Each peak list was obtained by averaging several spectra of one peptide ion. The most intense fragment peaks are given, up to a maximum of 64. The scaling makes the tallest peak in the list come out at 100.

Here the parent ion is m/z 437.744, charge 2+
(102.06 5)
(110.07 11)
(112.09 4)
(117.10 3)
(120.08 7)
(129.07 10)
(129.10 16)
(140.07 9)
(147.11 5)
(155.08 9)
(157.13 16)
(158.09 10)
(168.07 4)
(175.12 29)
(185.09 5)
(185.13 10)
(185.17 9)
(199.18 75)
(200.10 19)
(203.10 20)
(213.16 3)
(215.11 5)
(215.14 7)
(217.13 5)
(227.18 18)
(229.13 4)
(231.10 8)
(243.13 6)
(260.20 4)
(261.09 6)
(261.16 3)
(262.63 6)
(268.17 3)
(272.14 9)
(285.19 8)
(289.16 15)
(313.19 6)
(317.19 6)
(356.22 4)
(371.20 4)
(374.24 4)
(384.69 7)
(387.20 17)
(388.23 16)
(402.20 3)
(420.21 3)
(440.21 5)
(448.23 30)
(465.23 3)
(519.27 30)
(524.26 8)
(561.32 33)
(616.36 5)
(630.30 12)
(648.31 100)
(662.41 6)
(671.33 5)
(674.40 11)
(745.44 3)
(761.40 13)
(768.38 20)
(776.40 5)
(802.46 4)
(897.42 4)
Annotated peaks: 175.12 -> y1 +R, 289.16 -> y3 +GG, 388.23 -> y4 +V, 519.27 -> y5 +M, 648.31 -> y6 +E, 761.40 -> y7 +I, 227.18 -> b2 +LI, 356.22 -> b3 +E, 158.09 -> y1-NH3, 215.11 -> y2-NH3, 272.14 -> y3-NH3, 371.20 -> y4-NH3, 630.30 -> y6-H2O, 199.18 -> a2, 215.14 -> internal IE-CO, 243.13 -> internal IE, 261.09 -> internal EM, 102.06 -> E immonium, 112.09 -> R-NH3 immonium
Candidate: LIEMVGGR, probability 0.99
Elemental formula: C37H67N11O11S; Explained intensity: 49%; Residues whose order the peaks leave open: none

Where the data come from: The specimen is from Escherichia coli. Method used for fragmentation: HCD.